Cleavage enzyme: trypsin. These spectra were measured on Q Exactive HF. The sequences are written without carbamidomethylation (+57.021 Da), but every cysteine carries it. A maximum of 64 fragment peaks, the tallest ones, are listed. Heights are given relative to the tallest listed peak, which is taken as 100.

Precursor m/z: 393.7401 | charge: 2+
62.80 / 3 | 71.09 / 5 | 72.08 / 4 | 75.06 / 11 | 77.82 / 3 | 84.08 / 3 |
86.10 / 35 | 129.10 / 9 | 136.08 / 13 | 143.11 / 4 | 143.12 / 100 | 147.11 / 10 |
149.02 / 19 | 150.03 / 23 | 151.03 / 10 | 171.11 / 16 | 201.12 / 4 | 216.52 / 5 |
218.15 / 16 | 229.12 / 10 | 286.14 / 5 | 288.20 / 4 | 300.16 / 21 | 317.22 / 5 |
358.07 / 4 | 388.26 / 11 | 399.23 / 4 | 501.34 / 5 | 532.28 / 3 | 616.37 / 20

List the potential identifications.
1. GIDIAVAK (99%)

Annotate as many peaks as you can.
72.08 (Imm-V) | 84.08 (Imm-K-NH3) | 86.10 (Imm-L/I) | 129.10 (y_1-H2O) | 143.12 (a_2) | 147.11 (y_1) | 171.11 (b_2) | 201.12 (y_2-NH3) | 218.15 (y_2) | 229.12 (internal ID) | 286.14 (b_3) | 300.16 (internal DIA) | 317.22 (y_3) | 388.26 (y_4) | 399.23 (b_4) | 501.34 (y_5) | 616.37 (y_6)

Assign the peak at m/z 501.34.
The peak at m/z 501.34 belongs to y_5, i.e. the last 5 residues (IAVAK), charge 1+.

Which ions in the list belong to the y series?
y1, y2, y3, y4, y5 and y6.